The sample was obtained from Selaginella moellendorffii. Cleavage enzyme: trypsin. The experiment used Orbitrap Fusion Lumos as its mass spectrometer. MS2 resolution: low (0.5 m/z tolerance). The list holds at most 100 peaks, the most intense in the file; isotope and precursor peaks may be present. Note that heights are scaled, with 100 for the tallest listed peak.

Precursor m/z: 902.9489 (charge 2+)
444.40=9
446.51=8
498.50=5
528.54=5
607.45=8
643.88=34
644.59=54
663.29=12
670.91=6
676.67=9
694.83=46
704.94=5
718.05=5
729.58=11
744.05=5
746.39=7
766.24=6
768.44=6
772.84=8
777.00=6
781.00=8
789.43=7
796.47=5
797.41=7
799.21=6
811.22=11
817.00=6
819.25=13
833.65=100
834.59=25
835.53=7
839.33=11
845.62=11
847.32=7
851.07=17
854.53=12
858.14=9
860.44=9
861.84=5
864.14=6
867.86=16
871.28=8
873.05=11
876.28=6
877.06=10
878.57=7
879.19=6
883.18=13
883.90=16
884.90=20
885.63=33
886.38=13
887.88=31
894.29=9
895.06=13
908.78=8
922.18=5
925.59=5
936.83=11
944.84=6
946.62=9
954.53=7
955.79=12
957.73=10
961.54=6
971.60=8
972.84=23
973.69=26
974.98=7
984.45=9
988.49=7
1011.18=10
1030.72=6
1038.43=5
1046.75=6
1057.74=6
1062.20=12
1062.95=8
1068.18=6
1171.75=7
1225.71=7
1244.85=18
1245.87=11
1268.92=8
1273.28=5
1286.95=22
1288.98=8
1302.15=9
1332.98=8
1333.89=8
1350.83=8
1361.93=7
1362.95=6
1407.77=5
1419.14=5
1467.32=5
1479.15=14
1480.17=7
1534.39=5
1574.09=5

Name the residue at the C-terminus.
Arginine, written R.

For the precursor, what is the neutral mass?
1803.883 Da, the result of (m/z minus 1.00728) times 2.

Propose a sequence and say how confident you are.
IGGVFSPNSIPEYPDGR
Confidence: very strong
Could also be: n/a

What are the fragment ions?
mz,ion
444.40,y4
446.51,a5
607.45,y5
833.65,y7
834.59,y7 iso1
894.29,precursor-H2O++
946.62,y8
955.79,b10-NH3
972.84,b10
1244.85,y11
1245.87,y11 iso1
1361.93,b13
1362.95,b13 iso1
1479.15,y13
1480.17,y13 iso1
1574.09,b15

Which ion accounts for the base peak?
Peak m/z 833.65 -> y7: the last 7 residues (PEYPDGR), charge 1+.

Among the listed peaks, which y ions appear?
y4, y5, y7, y8, y11 and y13.

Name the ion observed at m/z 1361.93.
m/z 1361.93 is identified as b13, representing the first 13 residues (IGGVFSPNSIPEY), charge 1+.